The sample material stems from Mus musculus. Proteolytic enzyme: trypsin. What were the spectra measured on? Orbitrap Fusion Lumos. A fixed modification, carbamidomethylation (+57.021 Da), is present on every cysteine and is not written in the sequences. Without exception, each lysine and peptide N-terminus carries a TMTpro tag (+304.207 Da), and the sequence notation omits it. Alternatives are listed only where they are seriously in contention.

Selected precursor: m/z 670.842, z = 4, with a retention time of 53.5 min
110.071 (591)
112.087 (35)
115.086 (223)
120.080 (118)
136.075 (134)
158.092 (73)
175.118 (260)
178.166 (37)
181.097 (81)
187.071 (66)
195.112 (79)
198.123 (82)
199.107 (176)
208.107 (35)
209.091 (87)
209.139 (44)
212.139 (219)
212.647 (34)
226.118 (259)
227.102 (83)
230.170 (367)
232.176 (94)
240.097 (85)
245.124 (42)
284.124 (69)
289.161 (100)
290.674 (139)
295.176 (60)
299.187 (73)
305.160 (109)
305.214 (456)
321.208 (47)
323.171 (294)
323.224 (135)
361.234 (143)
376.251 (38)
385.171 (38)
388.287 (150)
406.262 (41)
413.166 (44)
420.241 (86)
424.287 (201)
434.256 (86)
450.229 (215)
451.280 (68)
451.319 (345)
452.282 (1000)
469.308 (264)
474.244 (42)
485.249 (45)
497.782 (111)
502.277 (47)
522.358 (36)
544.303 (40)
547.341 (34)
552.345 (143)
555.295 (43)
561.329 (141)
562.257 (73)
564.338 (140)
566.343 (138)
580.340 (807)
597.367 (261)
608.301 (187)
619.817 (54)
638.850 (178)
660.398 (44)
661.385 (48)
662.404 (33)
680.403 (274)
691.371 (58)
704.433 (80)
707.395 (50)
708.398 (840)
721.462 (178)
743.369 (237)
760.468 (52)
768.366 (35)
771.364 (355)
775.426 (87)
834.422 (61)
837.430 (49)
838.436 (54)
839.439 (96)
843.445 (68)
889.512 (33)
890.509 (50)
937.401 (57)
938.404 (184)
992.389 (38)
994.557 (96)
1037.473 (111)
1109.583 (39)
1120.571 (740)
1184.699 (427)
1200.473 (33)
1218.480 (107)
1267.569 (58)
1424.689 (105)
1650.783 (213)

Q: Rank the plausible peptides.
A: FQQPPQPEGEEDASDGGRK (99%)

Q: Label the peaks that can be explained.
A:
451.319: y(1)
721.462: y(4)
361.234: y(4)++
994.557: y(7)
497.782: y(7)++
1109.583: y(8)
555.295: y(8)++
619.817: y(9)++
1424.689: y(11)
1650.783: y(13)
452.282: b(1)
580.340: b(2)
708.398: b(3)
704.433: y(4)-NH3
768.366: y(12)-H2O++
691.371: b(3)-NH3
424.287: a(1)
552.345: a(2)
680.403: a(3)
284.124: int(PEG)
323.171: int(QPP)
413.166: int(PEGE)
112.087: imm. R-NH3
120.080: imm. F
305.214: whole tag